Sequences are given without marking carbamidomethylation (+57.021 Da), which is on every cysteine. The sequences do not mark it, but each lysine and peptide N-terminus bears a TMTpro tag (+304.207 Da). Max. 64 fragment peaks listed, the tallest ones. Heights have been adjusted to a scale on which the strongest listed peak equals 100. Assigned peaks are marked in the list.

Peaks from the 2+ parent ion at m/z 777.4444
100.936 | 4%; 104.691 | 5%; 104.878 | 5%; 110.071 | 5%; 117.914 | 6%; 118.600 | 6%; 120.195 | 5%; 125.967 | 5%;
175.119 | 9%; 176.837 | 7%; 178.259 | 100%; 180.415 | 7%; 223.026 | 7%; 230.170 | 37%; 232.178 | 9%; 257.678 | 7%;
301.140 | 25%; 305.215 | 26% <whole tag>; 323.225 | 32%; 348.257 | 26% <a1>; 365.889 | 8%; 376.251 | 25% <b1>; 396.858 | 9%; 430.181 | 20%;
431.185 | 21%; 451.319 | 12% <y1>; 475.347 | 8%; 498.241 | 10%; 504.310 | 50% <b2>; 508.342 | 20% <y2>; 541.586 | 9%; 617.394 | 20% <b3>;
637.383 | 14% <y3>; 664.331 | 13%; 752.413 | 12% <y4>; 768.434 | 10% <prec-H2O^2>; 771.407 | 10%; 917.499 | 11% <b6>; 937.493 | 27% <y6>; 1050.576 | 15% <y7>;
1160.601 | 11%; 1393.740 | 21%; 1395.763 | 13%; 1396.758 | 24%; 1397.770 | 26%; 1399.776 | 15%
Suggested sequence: AQLGQDEGK (confidence 0.99)
Elemental formula: C54[13C]14H114N14[15N]4O22 | Precursor error: +2.3 ppm | Intensity explained: 35% | Backbone bonds with an ion: 7 of 8 | Source protein: Histidine--tRNA ligase, cytoplasmic (Hars1, Q61035) | Observed mass: 1552.874 Da | Order taken from the database: G4-Q5

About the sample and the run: The sample derives from Mus musculus. Sample conditions: material: heart. Peptides were produced with trypsin as the protease. Run on Orbitrap Fusion Lumos, fragmented with HCD.